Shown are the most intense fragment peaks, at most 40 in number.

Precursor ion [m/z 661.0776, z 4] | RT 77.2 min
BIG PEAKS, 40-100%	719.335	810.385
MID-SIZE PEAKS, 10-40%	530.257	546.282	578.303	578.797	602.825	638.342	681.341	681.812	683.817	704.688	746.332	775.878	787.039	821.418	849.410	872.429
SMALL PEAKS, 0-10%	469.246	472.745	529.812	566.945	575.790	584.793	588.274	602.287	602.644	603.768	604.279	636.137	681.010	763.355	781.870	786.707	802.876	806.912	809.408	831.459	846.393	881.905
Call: VLAANKM[Oxidation]AEFLAYDMIDKAPEER - very likely, 90%
Modifications: oxidation on M7; Chemical formula: C116H185N29O37S2; Theoretical neutral mass: 2640.2928 Da; Precursor mass error: -4.3 ppm; Cleavages seen: 9 of 22; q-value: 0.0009; Neutral mass: 2640.281 Da; Order not shown by the fragments: V1-L2, A4-E9, D14-K18, P20-R23
Peaks accounted for:
* 472.745 = b9++
* 530.257 = y4+
* 546.282 = b10++
* 602.287 = y10++
* 602.825 = b11++
* 638.342 = b12++
* 681.010 = b18+++
* 681.341 = b18+++ 13C
* 683.817 = y11++
* 704.688 = b19+++
* 719.335 = y12++
* 775.878 = y13++
* 786.707 = y20+++
* 787.039 = y20+++ 13C
* 810.385 = y21+++
* 849.410 = y14++

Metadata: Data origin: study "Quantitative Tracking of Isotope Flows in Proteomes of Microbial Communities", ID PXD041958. Conditions of this sample: organism: acid mine drainage microbial community; material: biofilm; time: time point 0; setting: laboratory bioreactor, 40 °C, aerobic. The enzyme used for digestion was trypsin. MS/MS on LTQ Orbitrap Velos, fragmentation by CID.